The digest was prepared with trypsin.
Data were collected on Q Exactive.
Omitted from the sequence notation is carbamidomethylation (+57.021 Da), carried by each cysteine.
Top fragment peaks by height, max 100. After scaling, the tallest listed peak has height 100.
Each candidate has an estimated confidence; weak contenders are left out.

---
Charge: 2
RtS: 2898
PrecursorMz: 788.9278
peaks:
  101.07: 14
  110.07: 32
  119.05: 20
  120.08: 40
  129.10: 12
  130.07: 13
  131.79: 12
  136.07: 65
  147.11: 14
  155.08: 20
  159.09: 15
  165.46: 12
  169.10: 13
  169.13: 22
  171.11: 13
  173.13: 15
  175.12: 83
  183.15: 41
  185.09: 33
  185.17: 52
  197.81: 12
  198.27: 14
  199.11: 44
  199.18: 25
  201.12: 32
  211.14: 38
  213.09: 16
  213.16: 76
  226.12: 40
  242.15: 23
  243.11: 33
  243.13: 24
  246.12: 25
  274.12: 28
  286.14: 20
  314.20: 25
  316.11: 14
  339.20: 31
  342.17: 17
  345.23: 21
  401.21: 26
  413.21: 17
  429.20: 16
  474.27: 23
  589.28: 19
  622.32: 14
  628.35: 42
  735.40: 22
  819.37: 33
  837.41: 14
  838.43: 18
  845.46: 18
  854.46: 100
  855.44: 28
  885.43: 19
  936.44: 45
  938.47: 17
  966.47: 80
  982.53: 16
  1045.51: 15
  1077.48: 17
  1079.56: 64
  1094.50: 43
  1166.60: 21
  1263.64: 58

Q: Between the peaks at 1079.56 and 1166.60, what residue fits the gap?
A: The peaks are 87.04 apart, matching serine (S) with residue mass 87.03.

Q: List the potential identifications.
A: IVTPSPGAPEGPWLR (0.99)

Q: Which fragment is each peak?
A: 854.46 = y7; 175.12 = y1; 213.16 = b2; 1079.56 = y10; 1263.64 = y12; 185.17 = a2; 628.35 = y5; 226.12 = int. PGA; 314.20 = b3; 1166.60 = y11; 982.53 = y9; 159.09 = W immonium; 837.41 = y7-NH3